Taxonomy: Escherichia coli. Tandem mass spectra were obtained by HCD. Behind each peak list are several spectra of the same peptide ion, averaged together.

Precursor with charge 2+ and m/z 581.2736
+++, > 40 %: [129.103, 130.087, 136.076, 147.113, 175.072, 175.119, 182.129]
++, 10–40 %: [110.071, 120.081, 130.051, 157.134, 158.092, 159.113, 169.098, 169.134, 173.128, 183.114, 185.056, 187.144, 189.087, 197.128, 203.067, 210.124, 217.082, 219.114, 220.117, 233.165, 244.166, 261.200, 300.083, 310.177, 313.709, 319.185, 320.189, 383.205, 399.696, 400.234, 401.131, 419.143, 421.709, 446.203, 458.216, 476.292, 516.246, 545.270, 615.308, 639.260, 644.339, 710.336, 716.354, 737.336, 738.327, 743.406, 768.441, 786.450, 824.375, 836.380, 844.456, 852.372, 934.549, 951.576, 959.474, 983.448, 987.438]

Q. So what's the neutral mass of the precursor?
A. Neutral mass = 2 × (m/z − 1.00728) = 1160.533 Da.

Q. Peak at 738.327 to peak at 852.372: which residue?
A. Difference 114.045, in line with asparagine (N) (residue mass 114.043).

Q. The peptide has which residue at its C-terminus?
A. Lysine, K.

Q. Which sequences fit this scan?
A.
1. DSDTVVVNYK with a sodium ion in place of a proton (+21.982 Da); the site is not settled 0.99

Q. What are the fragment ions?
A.
129.103	y1-H2O
130.087	y1-NH3
136.076	Imm-Y
147.113	y1
175.072	a2
185.056	b2-H2O
203.067	b2
310.177	y2
639.260	b6
710.336	a7
738.327	b7
824.375	a8
852.372	b8
959.474	y8

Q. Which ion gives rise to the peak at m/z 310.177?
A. m/z: 310.177 | Ion: y2 | Description: the last 2 residues (YK), charge 1+

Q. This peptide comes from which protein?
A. FKBP-type peptidyl-prolyl cis-trans isomerase FkpA (fkpA, P45523), residues 163 to 172.